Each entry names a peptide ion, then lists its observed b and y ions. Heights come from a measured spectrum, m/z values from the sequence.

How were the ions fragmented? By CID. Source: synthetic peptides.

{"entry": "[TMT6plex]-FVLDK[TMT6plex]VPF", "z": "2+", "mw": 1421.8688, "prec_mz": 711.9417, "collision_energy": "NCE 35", "peaks": [[263.1390,2.0,"y2"],[377.2386,6.0,"b1"],[476.3070,6.0,"b2"],[531.3416,20.0,"b5^2+"],[580.8758,100.0,"b6^2+"],[589.3911,5.0,"b3"],[629.4022,3.0,"b7^2+"],[704.4180,18.0,"b4"],[719.4653,9.0,"y4"],[834.4922,4.0,"y5"],[947.5764,5.0,"y6"],[1046.6448,4.0,"y7"],[1061.6759,1.0,"b5"],[1160.7444,4.0,"b6"]]}

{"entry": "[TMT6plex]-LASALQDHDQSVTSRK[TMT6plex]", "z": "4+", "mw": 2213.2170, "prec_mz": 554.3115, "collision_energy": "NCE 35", "peaks": [[343.2543,10.2,"b1"],[345.5434,2.0,"y7^3+"],[360.7319,4.1,"y4^2+"],[376.2757,14.3,"y1"],[410.2661,4.1,"y5^2+"],[414.2914,10.2,"b2"],[429.5720,93.9,"y9^3+"],[453.7821,10.2,"y6^2+"],[467.9143,12.2,"y10^3+"],[501.3234,18.4,"b3"],[510.6005,12.2,"y11^3+"],[517.8114,93.9,"y7^2+"],[532.3768,24.5,"y2"],[533.2982,30.6,"b8^2+"],[548.2952,8.2,"y12^3+"],[572.3605,73.5,"b4"],[575.3249,85.7,"y8^2+"],[590.8116,30.6,"b9^2+"],[600.9849,6.1,"y14^3+"],[613.6568,8.2,"b15^3+"],[619.4089,40.8,"y3"],[624.6639,16.3,"y15^3+"],[643.8544,100.0,"y9^2+"],[654.8409,8.2,"b10^2+"],[685.4446,46.9,"b5"],[698.3569,10.2,"b11^2+"],[701.3678,97.9,"y10^2+"],[720.4565,4.1,"y4"],[747.8911,10.2,"b12^2+"],[765.3971,18.4,"y11^2+"],[813.5032,14.3,"b6"],[821.9391,4.1,"y12^2+"],[857.4577,2.0,"y13^2+"],[900.9737,4.1,"y14^2+"],[928.5301,30.6,"b7"]]}

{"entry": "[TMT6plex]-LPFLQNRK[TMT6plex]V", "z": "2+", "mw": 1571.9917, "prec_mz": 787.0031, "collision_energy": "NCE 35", "peaks": [[343.2543,36.0,"b1"],[440.3070,1.0,"b2"],[475.3441,5.0,"y2"],[493.8191,1.0,"y6^2+"],[549.8347,3.0,"b7^2+"],[567.3533,1.0,"y7^2+"],[587.3754,5.0,"b3"],[615.8796,40.0,"y8^2+"],[631.4453,2.0,"y3"],[700.4595,8.0,"b4"],[728.4636,24.0,"b8^2+"],[745.4882,5.0,"y4"],[828.5181,3.0,"b5"],[873.5468,7.0,"y5"],[942.5610,2.0,"b6"],[986.6309,5.0,"y6"],[1098.6621,3.0,"b7"],[1133.6992,3.0,"y7"],[1230.7520,100.0,"y8"]]}